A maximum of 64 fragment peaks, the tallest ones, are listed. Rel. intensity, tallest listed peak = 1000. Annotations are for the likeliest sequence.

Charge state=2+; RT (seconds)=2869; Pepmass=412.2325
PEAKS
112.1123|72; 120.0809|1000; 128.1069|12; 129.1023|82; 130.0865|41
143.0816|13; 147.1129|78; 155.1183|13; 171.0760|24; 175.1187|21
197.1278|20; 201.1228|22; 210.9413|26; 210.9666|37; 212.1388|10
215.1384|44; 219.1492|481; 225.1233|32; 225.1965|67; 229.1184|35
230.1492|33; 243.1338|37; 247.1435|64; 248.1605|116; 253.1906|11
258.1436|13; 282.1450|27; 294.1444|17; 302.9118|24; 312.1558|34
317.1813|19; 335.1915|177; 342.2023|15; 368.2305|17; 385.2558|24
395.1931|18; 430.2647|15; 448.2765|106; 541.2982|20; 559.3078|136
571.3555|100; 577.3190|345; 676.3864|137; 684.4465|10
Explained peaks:
| m/z | ion |
|---|---|
| 120.0809 | imm F |
| 219.1492 | a2 |
| 577.3190 | y5 |
| 335.1915 | y3 |
| 676.3864 | y6 |
| 559.3078 | y5-18 |
| 248.1605 | y2 |
| 448.2765 | y4 |
| 129.1023 | y1-18 |
| 147.1129 | y1 |
| 247.1435 | b2 |
| 215.1384 | internal EL-28 |
| 130.0865 | y1-17 |
| 243.1338 | internal EL |
| 229.1184 | internal VE |
| 230.1492 | y2-18 |
| 225.1233 | internal EL-18 |
| 201.1228 | internal LS |
| 317.1813 | y3-18 |
| 342.2023 | internal VEL |
| 430.2647 | y4-18 |
Suggested sequence: FVELSTK
Certainty: 99%
PTMs: none | Theoretical neutral mass: 822.4487 Da | Matched intensity: 83% | Measured neutral mass: 822.450 Da | Peptide ends: one end was not made by the enzyme

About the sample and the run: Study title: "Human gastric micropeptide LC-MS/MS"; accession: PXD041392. Source organism: Homo sapiens. Sample conditions: extract: 3-10 kDa ultrafiltration fraction. Enzyme: trypsin. How were the spectra acquired? On Orbitrap Fusion Lumos, using HCD.